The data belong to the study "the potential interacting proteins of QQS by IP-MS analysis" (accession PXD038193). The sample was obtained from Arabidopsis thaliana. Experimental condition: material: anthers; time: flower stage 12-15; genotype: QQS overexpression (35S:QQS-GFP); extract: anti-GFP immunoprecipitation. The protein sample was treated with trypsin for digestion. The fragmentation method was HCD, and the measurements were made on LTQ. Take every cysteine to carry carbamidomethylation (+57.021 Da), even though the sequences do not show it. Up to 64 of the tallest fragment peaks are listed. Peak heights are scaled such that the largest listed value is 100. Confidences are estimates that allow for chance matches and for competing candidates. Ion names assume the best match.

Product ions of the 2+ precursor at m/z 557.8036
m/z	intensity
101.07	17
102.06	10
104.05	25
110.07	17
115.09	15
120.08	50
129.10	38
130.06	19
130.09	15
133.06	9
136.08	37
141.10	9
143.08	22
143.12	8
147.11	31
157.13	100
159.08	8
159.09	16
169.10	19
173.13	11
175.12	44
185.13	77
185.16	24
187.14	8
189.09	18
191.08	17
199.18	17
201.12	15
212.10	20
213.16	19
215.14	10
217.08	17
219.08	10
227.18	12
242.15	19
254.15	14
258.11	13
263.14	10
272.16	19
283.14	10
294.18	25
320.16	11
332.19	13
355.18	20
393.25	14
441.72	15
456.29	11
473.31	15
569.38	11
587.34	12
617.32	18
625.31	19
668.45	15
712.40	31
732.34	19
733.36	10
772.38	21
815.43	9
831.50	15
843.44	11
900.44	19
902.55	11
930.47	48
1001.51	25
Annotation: [(147.11, "y1 +K"), (294.18, "y2 +F"), (393.25, "y3 +V"), (712.40, "y6 +GVY"), (843.44, "y7 +M"), (930.47, "y8 +S"), (1001.51, "y9 +A"), (185.13, "b2 +IA"), (272.16, "b3 +S"), (129.10, "y1-H2O"), (130.09, "y1-NH3"), (254.15, "b3-H2O"), (157.13, "a2"), (159.08, "internal-AS"), (191.08, "internal-SM-CO"), (219.08, "internal-SM"), (263.14, "internal-VY"), (320.16, "internal-GVY"), (104.05, "imm. M"), (120.08, "imm. F"), (136.08, "imm. Y")]
Putative IDs:
1) IASMGVYVFK (very strong)
Elemental formula: C53H83N11O13S; Calculated mass: 1113.5893 Da; Error: +3.0 ppm; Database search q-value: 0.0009; Neutral mass: 1113.593 Da; Residues the ladder does not order: G5-Y7